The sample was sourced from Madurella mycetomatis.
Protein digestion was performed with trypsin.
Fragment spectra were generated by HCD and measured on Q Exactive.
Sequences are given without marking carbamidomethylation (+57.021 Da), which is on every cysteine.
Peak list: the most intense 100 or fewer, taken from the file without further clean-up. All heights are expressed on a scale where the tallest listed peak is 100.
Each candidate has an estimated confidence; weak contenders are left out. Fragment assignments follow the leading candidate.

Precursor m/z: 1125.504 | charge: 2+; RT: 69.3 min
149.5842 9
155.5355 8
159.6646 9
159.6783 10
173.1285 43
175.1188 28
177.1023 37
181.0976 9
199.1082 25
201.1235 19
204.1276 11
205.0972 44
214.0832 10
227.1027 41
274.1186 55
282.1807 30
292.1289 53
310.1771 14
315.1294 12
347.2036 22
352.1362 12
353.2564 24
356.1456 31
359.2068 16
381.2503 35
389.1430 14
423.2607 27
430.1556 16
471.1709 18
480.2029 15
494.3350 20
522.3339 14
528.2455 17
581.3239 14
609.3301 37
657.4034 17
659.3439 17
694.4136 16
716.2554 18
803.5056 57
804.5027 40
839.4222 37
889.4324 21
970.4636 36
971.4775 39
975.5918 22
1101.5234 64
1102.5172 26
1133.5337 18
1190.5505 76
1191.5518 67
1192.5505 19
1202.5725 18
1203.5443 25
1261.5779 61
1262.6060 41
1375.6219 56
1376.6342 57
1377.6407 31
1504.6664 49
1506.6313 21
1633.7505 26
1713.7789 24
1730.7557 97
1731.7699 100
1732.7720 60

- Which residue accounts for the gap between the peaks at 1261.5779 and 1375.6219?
  A gap of 114.0440 fits asparagine (N), residue mass 114.0429.

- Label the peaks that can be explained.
  y1 +R 175.12 | y3 +AT 347.20 | y5 +YV 609.33 | y7 +TE 839.42 | y8 +M 970.46 | y9 +Y 1133.53 | y10 +G 1190.55 | y11 +A 1261.58 | y12 +N 1375.62 | y13 +E 1504.67 | y15 +PE 1730.76 | b2 +GF 205.10 | b3 +S 292.13 | b3-H2O 274.12 | a2 177.10 | internal SI-CO 173.13 | internal PE-CO 199.11 | internal SI 201.12 | internal PE 227.10 | internal ENA 315.13 | internal PEE 356.15 | internal DPEE 471.17 | y10 iso1 1191.55 | y10 iso2 1192.55 | y12 iso1 1376.63 | y12 iso2 1377.64 | y15 iso1 1731.77 | y15 iso2 1732.77

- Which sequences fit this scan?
  GFSIDPEENAGYMTEYVATR (confidence 99%)

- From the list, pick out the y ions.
  y1, y3, y5, y7, y8, y9, y10, y11, y12, y13 and y15.

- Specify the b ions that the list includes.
  b2 and b3.

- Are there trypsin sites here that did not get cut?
  Zero.